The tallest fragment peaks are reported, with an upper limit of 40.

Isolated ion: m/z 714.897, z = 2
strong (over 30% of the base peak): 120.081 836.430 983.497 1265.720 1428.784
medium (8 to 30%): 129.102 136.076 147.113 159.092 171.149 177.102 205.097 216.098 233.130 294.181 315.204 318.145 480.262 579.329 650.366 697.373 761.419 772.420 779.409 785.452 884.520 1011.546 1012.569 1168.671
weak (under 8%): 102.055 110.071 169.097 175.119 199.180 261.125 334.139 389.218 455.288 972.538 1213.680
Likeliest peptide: YPGVQVDILATPR 0.99
Calculated mass: 1427.7773 Da
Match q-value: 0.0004
Ions assigned:
175.119,y_1
785.452,y_7
884.520,y_8
1168.671,y_11
1265.720,y_12
261.125,b_2
318.145,b_3
233.130,a_2
1428.784,p
136.076,imm. Y

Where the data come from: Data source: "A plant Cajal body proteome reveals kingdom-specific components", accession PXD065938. The sample comes from Nicotiana benthamiana. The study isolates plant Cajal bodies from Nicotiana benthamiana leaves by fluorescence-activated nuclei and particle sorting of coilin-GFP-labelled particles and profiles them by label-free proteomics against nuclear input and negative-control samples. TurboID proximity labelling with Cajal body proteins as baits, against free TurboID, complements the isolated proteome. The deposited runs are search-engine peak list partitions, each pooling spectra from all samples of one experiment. The sample: material: leaf nuclear fractions and isolated Cajal bodies; extract: fluorescence-activated sorted nuclei and particles, crosslink reversed; method: label-free, Orbitrap Exploris 480, top20 HCD; pooled peak list. For digestion, trypsin was used. Fragment peaks have been charge-reduced to 1+ wherever their charge could be determined.